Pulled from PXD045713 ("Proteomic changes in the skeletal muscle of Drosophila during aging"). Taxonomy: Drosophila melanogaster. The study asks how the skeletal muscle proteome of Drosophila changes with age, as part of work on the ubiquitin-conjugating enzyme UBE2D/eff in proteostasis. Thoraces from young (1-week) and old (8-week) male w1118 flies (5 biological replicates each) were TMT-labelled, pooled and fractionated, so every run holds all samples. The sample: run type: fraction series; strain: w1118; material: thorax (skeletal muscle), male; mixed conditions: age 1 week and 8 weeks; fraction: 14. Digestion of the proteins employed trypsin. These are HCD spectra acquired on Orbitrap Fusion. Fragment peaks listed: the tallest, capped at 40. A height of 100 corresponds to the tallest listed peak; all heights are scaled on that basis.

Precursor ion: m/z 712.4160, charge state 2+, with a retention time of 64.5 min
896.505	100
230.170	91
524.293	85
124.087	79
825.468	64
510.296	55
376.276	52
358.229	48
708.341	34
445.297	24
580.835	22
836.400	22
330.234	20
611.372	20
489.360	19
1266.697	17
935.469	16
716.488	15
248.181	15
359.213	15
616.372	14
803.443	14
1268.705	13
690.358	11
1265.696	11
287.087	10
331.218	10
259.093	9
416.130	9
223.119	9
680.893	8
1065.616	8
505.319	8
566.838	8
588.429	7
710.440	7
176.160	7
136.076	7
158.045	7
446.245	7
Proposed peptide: (tmt)-ESFDQVLK(tmt)
Match confidence: high, 99%
Mods: a TMT 6/10/11-plex tag on the N-terminus and a TMT 6/10/11-plex tag on K8 | Elemental formula: C59[13C]8H108N12[15N]2O19 | Error: +3.5 ppm | Intensity explained: 30% | Bond coverage: 6 of 7 | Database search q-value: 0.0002 | Taxon: Drosophila melanogaster | Residues the ladder does not order: F3-D4
Marked peaks: 376.276 -> y1, 489.360 -> y2, 588.429 -> y3, 716.488 -> y4, 1065.616 -> y7, 359.213 -> b1, 446.245 -> b2, 708.341 -> b4, 836.400 -> b5, 935.469 -> b6, 331.218 -> a1, 230.170 -> whole tag